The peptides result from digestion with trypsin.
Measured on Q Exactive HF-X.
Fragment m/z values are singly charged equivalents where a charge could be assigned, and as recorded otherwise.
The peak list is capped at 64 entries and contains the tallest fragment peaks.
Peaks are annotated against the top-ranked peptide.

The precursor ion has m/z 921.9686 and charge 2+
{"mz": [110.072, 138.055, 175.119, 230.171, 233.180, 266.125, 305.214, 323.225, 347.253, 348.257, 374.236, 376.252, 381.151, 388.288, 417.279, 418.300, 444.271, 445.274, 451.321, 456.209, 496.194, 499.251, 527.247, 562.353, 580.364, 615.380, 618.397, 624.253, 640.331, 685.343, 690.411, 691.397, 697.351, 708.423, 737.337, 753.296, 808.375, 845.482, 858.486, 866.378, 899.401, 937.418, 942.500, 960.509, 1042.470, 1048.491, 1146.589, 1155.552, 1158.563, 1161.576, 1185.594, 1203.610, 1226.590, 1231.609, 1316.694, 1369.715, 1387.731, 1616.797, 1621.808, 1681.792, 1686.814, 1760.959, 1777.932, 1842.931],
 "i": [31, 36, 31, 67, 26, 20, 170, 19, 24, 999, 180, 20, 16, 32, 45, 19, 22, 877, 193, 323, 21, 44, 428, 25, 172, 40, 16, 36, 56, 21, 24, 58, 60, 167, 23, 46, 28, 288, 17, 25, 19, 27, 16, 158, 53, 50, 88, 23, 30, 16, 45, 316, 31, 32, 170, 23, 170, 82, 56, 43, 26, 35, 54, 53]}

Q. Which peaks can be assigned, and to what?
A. 527.247 b2; 456.209 b1; 1203.610 y7; 845.482 y4; 451.321 y1; 580.364 y2; 1316.694 y8; 305.214 whole tag; 1387.731 y9; 708.423 y3; 960.509 y5; 1146.589 y6; 697.351 b4; 691.397 y3-NH3; 640.331 b3; 1842.931 prec; 1185.594 y7-H2O; 499.251 a2; 110.072 imm. H; 562.353 y2-H2O; 690.411 y3-H2O; 1369.715 y9-H2O; 496.194 GWDH internal; 266.125 HQ internal; 942.500 y5-H2O; 381.151 DHQ internal

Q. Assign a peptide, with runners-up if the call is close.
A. [+304.2071]-C[+47.9847]ALGWDHQEK[+304.2071] (confidence 90%)

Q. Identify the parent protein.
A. Src substrate cortactin (CTTN, Q14247), residues 246 to 255.

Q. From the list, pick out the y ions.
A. y1, y2, y3, y4, y5, y6, y7, y8 and y9.

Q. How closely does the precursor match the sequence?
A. Since the calculated m/z is 921.9686, the error works out to 0.0 ppm.

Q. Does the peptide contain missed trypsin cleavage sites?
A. Zero.